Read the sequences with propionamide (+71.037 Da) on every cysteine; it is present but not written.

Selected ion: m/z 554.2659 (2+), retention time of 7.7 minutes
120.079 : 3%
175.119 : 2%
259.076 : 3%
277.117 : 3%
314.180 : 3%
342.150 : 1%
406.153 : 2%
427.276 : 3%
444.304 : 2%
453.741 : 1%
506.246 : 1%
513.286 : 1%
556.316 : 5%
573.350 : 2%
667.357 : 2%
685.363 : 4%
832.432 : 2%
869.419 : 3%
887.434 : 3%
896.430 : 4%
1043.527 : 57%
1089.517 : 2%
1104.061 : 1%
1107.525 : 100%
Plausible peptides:
- (pyro)-QM(ox)FEELRR [90%]
Formula: C47H74N14O15S; Calculated monoisotopic mass: 1106.5179 Da; Matched intensity: 61%; Backbone bonds with an ion: 4 of 7
Fragment matches: 1107.525 -> precursor, 556.316 -> y4-NH3, 685.363 -> y5-NH3, 869.419 -> b7-CH4SO, 427.276 -> y3-NH3, 259.076 -> b2, 120.079 -> F immonium, 444.304 -> y3, 175.119 -> y1, 832.432 -> y6-NH3, 573.350 -> y4

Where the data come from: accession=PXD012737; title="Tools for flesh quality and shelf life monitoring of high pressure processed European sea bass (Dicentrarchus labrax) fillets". The sample comes from Dicentrarchus labrax. Conditions of this sample: run type: pooled QC. The proteins underwent trypsin digestion. MS/MS acquired on TripleTOF 5600.